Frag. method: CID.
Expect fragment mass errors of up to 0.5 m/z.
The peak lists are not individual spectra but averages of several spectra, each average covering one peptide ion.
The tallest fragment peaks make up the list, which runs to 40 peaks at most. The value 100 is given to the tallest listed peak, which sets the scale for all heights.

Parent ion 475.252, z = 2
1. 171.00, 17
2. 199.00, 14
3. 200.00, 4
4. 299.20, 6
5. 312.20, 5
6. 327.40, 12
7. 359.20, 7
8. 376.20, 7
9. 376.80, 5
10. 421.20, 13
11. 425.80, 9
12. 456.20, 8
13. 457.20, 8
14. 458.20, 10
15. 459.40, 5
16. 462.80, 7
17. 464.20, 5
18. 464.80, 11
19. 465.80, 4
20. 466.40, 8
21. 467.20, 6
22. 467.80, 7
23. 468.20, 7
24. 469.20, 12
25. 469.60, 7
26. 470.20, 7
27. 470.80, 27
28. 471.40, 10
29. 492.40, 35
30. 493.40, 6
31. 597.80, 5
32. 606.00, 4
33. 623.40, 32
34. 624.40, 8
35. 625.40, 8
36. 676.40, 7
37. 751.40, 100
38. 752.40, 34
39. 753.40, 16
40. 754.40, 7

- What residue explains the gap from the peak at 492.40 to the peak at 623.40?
  Gap: 131.00 | Match: methionine (M) | Residue mass: 131.04

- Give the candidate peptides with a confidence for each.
  VVGAMAM[+15.9949]VR (95%)

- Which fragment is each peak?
  751.40  y7
492.40  y4
752.40  y7 isotope
623.40  y5
171.00  a2
199.00  b2
421.20  y3
327.40  b4
458.20  b5
425.80  y8^2+
466.40  precursor-18^2+
624.40  y5 isotope
376.20  y7^2+
676.40  b7
299.20  a4
493.40  y4 isotope
312.20  y5^2+

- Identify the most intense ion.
  The ion at m/z 751.40 is y7, corresponding to the last 7 residues (GAMAMVR), charge 1+.